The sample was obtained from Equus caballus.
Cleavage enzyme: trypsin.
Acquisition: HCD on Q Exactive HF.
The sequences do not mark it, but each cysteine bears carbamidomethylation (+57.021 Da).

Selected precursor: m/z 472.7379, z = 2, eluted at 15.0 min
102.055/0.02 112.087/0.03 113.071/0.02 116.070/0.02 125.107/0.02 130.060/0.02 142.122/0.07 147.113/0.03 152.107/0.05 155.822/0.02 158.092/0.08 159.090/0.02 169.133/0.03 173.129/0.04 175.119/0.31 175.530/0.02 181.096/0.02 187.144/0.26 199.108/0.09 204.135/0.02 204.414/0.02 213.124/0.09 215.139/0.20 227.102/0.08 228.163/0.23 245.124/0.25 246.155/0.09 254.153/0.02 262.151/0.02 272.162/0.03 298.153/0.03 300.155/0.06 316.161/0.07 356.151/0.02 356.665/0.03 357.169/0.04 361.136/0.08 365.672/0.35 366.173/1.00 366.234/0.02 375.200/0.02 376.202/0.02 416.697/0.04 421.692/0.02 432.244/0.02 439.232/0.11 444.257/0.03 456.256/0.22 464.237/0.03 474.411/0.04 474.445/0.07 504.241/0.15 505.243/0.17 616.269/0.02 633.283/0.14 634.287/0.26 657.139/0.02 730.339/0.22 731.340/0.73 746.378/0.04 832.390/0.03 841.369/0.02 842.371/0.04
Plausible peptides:
  LTPEEEAR, 99%
Error: +0.2 ppm
Cleavages seen: 6 of 7
Residues the ladder does not order: L1-T2
Labelled peaks: {"102.055": "Imm-E", "112.087": "Imm-R-NH3", "158.092": "y1-NH3", "175.119": "y1", "187.144": "a2", "215.139": "b2", "246.155": "y2", "356.665": "y6-H2O++", "365.672": "y6++", "375.200": "y3", "504.241": "y4", "633.283": "y5", "730.339": "y6"}